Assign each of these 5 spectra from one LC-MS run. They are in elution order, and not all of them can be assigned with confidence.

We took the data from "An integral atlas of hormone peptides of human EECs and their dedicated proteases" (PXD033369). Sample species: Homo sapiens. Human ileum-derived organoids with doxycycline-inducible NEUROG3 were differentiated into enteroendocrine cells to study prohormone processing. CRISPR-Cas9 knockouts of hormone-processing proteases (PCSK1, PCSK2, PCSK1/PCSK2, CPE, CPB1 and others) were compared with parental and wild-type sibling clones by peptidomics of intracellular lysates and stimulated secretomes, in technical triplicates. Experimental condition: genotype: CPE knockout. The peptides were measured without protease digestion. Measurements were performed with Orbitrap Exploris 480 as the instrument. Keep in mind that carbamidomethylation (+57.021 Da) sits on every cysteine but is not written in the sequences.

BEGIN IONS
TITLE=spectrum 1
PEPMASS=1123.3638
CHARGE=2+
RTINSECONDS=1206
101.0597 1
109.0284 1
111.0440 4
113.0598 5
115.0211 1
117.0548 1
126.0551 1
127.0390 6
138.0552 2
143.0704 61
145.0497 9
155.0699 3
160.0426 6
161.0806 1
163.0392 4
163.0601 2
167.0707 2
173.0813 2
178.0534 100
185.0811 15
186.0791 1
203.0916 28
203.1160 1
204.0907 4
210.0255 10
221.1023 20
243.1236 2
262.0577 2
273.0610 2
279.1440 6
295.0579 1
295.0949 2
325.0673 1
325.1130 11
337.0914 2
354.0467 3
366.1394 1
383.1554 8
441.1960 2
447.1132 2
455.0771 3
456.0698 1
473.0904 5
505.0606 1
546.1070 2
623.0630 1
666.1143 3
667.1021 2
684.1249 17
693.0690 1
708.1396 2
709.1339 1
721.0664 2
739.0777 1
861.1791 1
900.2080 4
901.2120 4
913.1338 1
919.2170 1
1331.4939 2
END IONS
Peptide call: unidentified

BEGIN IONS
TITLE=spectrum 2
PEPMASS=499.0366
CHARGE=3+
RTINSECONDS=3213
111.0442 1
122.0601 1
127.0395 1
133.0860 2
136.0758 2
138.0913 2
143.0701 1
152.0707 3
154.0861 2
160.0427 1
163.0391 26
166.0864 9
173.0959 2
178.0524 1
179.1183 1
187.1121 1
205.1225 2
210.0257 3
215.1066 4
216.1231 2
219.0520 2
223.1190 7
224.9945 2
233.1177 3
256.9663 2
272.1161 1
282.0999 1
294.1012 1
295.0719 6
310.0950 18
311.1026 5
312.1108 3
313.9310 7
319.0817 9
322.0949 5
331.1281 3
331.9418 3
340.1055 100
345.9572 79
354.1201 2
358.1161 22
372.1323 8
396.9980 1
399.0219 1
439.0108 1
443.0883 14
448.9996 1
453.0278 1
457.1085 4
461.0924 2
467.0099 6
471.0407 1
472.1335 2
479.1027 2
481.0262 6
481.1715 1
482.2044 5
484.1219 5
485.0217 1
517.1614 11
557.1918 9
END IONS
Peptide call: no peptide assigned

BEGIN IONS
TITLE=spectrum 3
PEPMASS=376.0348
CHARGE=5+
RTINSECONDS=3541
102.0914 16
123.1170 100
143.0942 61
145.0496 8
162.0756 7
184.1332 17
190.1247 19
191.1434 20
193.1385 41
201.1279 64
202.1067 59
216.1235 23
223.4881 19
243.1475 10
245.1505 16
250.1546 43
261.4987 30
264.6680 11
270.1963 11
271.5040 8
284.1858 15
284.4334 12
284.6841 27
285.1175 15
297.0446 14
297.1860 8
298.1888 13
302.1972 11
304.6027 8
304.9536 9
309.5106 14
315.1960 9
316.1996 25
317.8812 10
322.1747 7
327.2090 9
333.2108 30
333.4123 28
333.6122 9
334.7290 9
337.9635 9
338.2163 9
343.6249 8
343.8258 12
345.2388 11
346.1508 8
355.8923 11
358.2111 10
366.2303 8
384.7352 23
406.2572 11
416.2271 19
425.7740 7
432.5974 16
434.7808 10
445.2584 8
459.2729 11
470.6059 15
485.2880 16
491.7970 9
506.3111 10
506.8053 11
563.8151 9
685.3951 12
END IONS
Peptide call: no reliable match

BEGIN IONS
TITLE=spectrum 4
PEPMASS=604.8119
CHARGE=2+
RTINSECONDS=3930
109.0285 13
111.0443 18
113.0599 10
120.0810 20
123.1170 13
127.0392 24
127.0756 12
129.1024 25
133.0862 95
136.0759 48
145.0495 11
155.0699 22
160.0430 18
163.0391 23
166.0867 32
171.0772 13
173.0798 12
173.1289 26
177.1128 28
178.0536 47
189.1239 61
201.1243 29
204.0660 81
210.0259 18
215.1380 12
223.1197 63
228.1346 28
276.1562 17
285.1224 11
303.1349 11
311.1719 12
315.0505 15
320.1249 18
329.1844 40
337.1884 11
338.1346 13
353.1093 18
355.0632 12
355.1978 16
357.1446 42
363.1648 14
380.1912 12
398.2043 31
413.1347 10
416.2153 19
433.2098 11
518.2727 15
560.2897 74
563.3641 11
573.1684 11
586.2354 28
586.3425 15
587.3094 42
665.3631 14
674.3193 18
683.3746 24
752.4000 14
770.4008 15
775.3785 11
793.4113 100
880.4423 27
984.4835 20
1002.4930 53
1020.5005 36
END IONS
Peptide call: GGLTSPGLSYSLG
Match probability: 0.98
Mods: none
Precursor error: +0.6 ppm
Share of listed intensity explained: 35%
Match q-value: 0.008
Fragment annotation: 793.4113 -> y8, 189.1239 -> y2, 1002.4930 -> b11-18, 136.0759 -> Imm-Y, 329.1844 -> b4, 1020.5005 -> b11, 398.2043 -> b5-18, 228.1346 -> b3, 880.4423 -> y9, 683.3746 -> b8, 416.2153 -> b5, 320.1249 -> internal-SYS-18, 276.1562 -> y3, 355.1978 -> internal-SPGL, 770.4008 -> b9, 752.4000 -> b9-18, 665.3631 -> b8-18, 338.1346 -> internal-SYS, 311.1719 -> b4-18

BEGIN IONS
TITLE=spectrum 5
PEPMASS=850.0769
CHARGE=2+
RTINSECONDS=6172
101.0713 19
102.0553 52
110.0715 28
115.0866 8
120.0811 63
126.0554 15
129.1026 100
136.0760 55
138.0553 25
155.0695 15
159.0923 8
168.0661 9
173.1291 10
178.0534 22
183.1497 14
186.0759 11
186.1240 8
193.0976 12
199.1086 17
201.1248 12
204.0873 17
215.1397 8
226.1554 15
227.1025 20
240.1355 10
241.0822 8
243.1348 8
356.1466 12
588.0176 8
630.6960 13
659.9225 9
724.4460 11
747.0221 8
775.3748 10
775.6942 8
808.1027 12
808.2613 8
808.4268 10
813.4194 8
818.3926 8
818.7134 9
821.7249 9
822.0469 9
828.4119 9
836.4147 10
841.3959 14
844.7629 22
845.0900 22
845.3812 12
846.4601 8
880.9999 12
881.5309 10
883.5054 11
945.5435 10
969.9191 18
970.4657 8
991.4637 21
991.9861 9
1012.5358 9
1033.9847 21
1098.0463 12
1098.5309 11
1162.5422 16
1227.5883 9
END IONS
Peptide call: unassigned